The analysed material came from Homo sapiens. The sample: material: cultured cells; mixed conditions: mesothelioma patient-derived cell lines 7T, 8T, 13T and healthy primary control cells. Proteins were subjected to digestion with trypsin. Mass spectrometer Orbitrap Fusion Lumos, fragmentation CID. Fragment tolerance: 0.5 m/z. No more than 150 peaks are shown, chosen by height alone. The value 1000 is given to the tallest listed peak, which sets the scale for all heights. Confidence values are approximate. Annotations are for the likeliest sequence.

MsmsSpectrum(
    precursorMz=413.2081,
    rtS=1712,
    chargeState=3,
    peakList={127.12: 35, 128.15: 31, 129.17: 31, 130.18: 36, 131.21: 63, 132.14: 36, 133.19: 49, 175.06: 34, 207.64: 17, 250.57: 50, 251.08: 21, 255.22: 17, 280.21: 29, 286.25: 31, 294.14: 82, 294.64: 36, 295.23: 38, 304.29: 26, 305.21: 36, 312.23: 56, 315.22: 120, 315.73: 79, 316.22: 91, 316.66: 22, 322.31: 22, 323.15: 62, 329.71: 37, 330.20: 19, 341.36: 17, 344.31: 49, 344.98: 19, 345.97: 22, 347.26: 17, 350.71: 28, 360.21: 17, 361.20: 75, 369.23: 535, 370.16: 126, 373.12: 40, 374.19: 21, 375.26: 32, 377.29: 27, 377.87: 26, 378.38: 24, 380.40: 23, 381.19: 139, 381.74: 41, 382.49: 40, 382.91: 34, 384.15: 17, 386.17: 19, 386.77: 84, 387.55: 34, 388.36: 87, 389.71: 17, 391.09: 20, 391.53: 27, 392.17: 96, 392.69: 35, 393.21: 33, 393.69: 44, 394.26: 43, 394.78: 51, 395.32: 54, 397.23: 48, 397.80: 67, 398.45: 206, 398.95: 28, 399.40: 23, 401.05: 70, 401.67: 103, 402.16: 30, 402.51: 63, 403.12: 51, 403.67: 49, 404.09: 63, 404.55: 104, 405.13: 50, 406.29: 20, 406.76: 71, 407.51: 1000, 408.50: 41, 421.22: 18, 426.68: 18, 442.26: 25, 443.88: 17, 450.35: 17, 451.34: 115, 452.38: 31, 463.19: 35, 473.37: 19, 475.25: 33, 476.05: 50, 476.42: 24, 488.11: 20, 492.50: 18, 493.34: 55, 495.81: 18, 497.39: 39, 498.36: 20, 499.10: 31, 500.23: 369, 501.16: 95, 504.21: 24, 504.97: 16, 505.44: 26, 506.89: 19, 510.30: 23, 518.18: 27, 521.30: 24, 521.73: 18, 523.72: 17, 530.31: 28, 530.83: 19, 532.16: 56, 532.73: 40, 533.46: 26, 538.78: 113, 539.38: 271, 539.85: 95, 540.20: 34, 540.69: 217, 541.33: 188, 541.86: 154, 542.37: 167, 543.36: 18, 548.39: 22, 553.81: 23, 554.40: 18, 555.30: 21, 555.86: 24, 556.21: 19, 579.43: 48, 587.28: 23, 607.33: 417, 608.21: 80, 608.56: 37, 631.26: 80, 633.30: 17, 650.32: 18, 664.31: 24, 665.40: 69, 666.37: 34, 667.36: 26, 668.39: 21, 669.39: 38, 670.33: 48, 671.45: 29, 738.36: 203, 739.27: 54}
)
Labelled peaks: 175.06: y1 +R; 312.23: y2 +H; 369.23: y3 +G; 500.23: y4 +M; 631.26: y5 +M; 392.17: b1 +(+304.21)-S; 493.34: b2 +T; 607.33: b3 +N; 738.36: b4 +M; 294.14: y2-H2O; 407.51: parent-H2O³⁺; 370.16: y3 13C; 501.16: y4 13C; 608.21: b3 13C; 739.27: b4 13C
Possible sequences: {"(+304.21)-STNMMGHR": "almost certain"}
Modifications: a TMTpro tag on the N-terminus
Precursor error: -0.3 ppm
From protein: Translocation protein SEC62 (SEC62, Q99442)
Residues: 36-43
Precursor neutral mass: 1236.602 Da
Order not shown by the fragments: none